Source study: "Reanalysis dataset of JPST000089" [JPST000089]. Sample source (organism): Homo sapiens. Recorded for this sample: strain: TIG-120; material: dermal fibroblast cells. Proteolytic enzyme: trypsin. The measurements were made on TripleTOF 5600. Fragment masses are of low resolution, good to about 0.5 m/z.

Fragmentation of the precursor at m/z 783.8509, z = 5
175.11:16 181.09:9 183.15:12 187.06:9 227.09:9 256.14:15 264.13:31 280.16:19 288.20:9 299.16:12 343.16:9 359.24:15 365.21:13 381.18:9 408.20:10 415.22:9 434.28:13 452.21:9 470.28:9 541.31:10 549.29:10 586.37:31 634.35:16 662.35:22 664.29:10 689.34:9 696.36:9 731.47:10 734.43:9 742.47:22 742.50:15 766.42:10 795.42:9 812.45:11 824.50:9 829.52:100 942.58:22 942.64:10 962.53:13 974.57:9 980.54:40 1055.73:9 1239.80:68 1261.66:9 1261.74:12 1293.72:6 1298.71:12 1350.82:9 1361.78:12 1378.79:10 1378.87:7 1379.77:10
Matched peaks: y(1) (175.11), b(3)-H2O (264.13), y(2) (288.20), y(3) (359.24), y(8)²⁺ (415.22), y(4)-NH3 (470.28), y(5) (586.37), y(7) (742.47), b(9) (812.45), y(8) (829.52), y(9) (942.58), b(11)-H2O (962.53), b(11) (980.54), y(10) (1055.73), y(12) (1239.80), b(14)-H2O (1261.74), y(13)-H2O (1350.82), b(15) (1378.79)
Candidate: APLPSASTSPAPTTVPEAPGPLPSLPLEPSLLSGVVQALR
How sure: 90%